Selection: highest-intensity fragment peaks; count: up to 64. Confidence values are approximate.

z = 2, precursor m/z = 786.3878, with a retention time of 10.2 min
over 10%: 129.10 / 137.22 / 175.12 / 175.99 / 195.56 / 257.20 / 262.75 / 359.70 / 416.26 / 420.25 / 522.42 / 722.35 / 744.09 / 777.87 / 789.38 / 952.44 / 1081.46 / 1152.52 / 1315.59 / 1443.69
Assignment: KKYAEYEEDIQR [99%]
Molecular formula: C69H106N18O24; Mass error: -1.1 ppm; Share of listed intensity explained: 72%; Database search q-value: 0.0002; From protein: Sugar ABC transporter substrate-binding protein (CPZ25_011940, A0A4V1GM45); Residues: 50-61; Residues whose order the peaks leave open: E7-D9, I10-Q11
Fragment annotation: 175.12 [y1], 416.26 [y3], 789.38 [y6], 952.44 [y7], 1081.46 [y8], 1152.52 [y9], 1315.59 [y10], 1443.69 [y11], 722.35 [y11++], 257.20 [b2], 420.25 [b3], 777.87 [parent-NH3++]

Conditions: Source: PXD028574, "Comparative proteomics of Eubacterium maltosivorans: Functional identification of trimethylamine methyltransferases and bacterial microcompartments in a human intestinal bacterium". Sample from Eubacterium maltosivorans. Cell pellets were sonicated, reduced (DTT), denatured (urea), alkylated (acrylamide), cleaned up by PAC on speedbeads, trypsin-digested overnight; peptides analysed by nanoLC-MS/MS on an Orbitrap Exploris 480. Experimental condition: material: cells; medium: basal medium with 2.5 g/L peptone and 2.5 g/L yeast extract; time: late exponential phase. Protease used: trypsin. Fragmentation: HCD; instrument: Orbitrap Exploris 480.